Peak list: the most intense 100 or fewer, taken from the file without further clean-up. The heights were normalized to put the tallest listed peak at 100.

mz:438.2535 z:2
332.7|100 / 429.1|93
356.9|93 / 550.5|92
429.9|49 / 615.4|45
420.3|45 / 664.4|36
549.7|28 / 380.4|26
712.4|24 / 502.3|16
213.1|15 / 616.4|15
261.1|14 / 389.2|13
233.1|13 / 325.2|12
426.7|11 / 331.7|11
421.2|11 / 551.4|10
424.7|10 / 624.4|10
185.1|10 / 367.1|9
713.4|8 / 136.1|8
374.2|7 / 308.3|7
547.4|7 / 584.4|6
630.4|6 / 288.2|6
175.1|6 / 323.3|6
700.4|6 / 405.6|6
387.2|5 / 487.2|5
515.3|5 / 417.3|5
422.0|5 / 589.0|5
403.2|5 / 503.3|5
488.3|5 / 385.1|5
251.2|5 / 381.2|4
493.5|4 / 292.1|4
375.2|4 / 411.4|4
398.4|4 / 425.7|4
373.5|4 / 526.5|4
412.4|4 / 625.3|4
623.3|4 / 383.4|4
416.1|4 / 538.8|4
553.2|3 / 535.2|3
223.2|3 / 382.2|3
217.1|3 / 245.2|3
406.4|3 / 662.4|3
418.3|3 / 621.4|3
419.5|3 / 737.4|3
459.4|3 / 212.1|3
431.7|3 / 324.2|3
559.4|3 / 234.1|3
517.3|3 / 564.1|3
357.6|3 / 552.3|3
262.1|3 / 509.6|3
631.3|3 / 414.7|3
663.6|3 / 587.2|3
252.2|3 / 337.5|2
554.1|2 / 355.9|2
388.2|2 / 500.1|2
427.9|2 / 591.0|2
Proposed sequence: YPLLNQK
Match probability: 80%
Labelled peaks: a2 (233.1) | b2 (261.1) | y6^2+ (356.9) | b3 (374.2) | y3 (389.2) | p-18^2+ (429.1) | b4 (487.2) | y4 (502.3) | y4 13C (503.3) | y5 (615.4) | y5 13C (616.4) | y6 (712.4) | y6 13C (713.4)

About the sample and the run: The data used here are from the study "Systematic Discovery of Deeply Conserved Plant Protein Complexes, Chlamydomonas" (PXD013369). Species: Chlamydomonas reinhardtii. Sample details: run type: fraction series; strain: UTEX 2337 (cell wall-less); material: whole cells; extract: nuclear extract (CelLytic PN kit); method: size exclusion fractionation (BioSep-SEC-s4000), Orbitrap Fusion; fraction: 27. enzyme=trypsin. Fragment masses are of low resolution, good to about 0.5 m/z.